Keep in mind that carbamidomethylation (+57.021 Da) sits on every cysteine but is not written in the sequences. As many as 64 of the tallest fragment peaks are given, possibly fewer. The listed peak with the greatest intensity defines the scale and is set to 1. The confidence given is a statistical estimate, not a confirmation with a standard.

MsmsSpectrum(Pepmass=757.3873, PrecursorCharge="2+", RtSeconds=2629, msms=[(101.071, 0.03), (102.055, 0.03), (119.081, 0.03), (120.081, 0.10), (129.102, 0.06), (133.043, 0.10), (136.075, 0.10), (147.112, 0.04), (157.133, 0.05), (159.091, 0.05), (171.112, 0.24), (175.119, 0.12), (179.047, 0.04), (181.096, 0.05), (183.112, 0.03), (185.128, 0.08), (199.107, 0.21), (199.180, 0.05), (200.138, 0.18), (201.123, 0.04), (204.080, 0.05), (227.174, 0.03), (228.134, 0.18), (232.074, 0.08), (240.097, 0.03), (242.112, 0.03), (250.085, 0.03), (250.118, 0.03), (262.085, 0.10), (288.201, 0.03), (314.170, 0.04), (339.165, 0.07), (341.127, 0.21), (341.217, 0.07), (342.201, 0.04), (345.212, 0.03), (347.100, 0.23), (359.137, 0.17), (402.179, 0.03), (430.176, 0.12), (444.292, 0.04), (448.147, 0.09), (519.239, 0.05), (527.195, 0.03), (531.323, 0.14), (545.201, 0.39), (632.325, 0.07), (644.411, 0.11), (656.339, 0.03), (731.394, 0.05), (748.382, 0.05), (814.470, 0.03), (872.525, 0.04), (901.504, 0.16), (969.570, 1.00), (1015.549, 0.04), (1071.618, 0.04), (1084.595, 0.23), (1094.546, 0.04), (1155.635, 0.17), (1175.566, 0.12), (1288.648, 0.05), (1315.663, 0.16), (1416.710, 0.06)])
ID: PTCADPDLLSGVIR
Confidence: 99%
Mods: only the fixed ones
Chemical formula: C64H108N18O22S
Cleavages seen: 11 of 13
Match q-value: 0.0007
Order not fixed by the main ion series: D7-L8, G11-V12
Assigned peaks: 175.12 y1; 288.20 y2; 444.29 y4; 531.32 y5; 644.41 y6; 872.53 y8; 969.57 y9; 1084.60 y10; 1155.64 y11; 1315.66 y12; 1416.71 y13; 199.11 b2; 359.14 b3; 430.18 b4; 545.20 b5; 181.10 b2-H2O; 341.13 b3-H2O; 527.20 b5-H2O; 171.11 a2; 402.18 a4; 748.38 precursor-H2O^2; 183.11 int. LS-H2O; 199.18 int. LL-CO; 201.12 int. LS; 204.08 int. CA-CO; 227.17 int. LL; 232.07 int. CA; 262.09 int. TC; 342.20 int. DLL; 347.10 int. CAD; 448.15 int. TCAD; 133.04 immonium C(cam)

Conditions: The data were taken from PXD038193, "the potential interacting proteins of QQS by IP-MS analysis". Sample from Arabidopsis thaliana. The sample: material: anthers; time: flower stage 12-15; genotype: QQS overexpression (35S:QQS-Flag); extract: anti-FLAG immunoprecipitation. The digestion used trypsin. Fragmentation: HCD; instrument: LTQ.